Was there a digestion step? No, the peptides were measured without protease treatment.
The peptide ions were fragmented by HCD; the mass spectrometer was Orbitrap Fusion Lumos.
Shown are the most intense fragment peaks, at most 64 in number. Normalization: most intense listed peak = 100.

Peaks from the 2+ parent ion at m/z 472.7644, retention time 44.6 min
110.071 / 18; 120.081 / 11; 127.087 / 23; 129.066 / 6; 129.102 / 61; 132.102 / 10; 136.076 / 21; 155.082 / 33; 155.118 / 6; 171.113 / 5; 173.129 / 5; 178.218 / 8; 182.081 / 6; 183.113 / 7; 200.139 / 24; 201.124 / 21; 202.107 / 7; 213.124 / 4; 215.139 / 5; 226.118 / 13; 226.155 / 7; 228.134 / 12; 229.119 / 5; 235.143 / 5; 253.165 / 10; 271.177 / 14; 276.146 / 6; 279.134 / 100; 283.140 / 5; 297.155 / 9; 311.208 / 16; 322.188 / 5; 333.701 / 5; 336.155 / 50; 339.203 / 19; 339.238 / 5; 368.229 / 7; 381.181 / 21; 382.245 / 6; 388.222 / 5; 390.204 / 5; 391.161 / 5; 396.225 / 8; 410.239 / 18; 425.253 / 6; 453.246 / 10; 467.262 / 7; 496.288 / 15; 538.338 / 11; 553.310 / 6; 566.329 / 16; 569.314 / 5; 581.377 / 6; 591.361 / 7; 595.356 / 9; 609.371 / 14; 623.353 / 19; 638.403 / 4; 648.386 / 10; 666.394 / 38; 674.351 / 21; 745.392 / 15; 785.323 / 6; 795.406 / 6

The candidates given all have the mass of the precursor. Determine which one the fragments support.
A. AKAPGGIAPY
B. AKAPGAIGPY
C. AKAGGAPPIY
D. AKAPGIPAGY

(B)

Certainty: 99%
Peak identities:
- y1, 182.08
- y2, 279.13
- y3, 336.16
- y7, 674.35
- y8, 745.39
- b2, 200.14
- b3, 271.18
- b4, 368.23
- b5, 425.25
- b6, 496.29
- b7, 609.37
- b8, 666.39
- b8(2+), 333.70
- b2-NH3, 183.11
- b3-H2O, 253.17
- b7-H2O, 591.36
- b8-H2O, 648.39
- a7, 581.38
- a8, 638.40
- int(PG-CO), 127.09
- int(GA), 129.07
- int(PG), 155.08
- int(IG), 171.11
- int(APG), 226.12
- int(APGA), 297.16
- int(PGAI), 339.20
- int(PGAIG), 396.23
- immonium Y, 136.08